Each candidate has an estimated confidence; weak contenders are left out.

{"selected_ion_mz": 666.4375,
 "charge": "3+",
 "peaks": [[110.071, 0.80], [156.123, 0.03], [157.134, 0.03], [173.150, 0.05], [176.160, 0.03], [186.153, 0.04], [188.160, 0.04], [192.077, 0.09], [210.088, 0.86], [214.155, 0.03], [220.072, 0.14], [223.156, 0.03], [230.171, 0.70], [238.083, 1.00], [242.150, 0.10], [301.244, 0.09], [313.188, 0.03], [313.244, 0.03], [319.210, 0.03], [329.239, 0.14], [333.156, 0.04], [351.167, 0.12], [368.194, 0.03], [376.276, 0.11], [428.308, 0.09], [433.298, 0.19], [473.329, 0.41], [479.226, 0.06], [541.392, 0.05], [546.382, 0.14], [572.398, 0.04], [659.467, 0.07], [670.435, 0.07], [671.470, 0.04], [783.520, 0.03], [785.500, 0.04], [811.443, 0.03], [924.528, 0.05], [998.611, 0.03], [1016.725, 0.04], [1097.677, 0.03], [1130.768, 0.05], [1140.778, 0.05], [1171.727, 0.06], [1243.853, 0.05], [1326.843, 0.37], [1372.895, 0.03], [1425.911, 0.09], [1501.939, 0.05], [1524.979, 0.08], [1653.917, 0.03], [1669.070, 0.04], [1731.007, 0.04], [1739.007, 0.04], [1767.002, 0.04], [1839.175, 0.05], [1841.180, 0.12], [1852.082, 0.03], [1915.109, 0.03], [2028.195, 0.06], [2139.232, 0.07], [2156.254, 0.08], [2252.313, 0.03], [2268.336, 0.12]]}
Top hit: (tmt)-VVLELK(tmt)ADVVPK(tmt)
Est. probability: 0.99
PTMs: a TMT 6/10/11-plex tag on the N-terminus, a TMT 6/10/11-plex tag on K6 and a TMT 6/10/11-plex tag on K12; Molecular formula: C85[13C]12H168N17[15N]3O23; Mass error: +0.1 ppm; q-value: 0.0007; Order not shown by the fragments: A7-D8
Ions assigned: 230.171 -> tag ion, 301.244 -> a1+, 329.239 -> b1+, 376.276 -> y1+, 428.308 -> b2+, 473.329 -> y2+, 541.392 -> b3+, 572.398 -> y3+, 670.435 -> b4+, 671.470 -> y4+, 783.520 -> b5+, 785.500 -> y10++, 1140.778 -> b6+, 1326.843 -> b8+, 1425.911 -> b9+, 1524.979 -> b10+, 1669.070 -> y11+

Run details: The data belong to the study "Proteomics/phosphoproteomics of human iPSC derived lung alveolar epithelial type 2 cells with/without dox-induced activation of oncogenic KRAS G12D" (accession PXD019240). Source species: Homo sapiens. Sample details: strain: iPSC line with NKX2-1 GFP and SFTPC tdTomato reporters; material: iPSC-derived alveolar epithelial type 2 cells; genotype: doxycycline-inducible KRAS G12D in AAVS1; extract: whole proteome; tmt mix: doxycycline vs vehicle. The peptides result from digestion with trypsin. The measurements were made on Q Exactive HF-X. Multiply charged fragments may be listed at their singly charged m/z, since the data were charge-deconvoluted.